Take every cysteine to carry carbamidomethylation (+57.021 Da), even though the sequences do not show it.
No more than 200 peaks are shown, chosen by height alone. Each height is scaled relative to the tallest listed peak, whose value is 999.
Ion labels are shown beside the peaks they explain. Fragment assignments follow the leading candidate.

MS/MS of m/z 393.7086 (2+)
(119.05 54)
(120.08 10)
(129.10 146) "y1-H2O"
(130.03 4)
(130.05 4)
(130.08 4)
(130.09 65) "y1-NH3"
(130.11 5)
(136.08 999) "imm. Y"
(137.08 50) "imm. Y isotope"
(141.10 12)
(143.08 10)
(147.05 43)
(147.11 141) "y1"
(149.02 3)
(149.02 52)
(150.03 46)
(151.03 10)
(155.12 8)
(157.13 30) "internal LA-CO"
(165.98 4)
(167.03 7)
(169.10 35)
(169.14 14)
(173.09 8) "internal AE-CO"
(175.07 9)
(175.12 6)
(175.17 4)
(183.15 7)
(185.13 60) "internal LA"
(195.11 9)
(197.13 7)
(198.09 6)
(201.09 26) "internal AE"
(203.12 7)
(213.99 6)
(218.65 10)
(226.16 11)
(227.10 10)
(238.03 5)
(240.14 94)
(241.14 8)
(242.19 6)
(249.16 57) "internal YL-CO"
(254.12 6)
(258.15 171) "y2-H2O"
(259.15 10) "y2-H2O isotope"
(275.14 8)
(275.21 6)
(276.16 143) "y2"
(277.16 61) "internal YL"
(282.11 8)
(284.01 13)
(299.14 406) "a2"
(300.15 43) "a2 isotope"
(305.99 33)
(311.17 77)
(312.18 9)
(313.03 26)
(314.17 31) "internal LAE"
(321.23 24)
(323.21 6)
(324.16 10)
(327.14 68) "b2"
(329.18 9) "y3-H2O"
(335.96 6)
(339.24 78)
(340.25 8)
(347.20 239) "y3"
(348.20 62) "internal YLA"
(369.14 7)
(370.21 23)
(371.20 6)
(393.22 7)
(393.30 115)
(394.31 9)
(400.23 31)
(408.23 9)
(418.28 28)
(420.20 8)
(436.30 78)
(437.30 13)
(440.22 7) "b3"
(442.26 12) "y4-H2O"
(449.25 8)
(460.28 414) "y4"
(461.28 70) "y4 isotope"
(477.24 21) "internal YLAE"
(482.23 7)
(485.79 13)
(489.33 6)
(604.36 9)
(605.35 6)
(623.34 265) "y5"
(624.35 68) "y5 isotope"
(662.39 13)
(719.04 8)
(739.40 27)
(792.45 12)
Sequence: YYLAEK (high, 99%)
Formula: C38H55N7O11
Share of listed intensity explained: 74%
Bonds covered: 5 of 5
Precursor neutral mass: 785.403 Da
Order not shown by the fragments: none

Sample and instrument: Taxonomy: Homo sapiens. Fragmentation: HCD.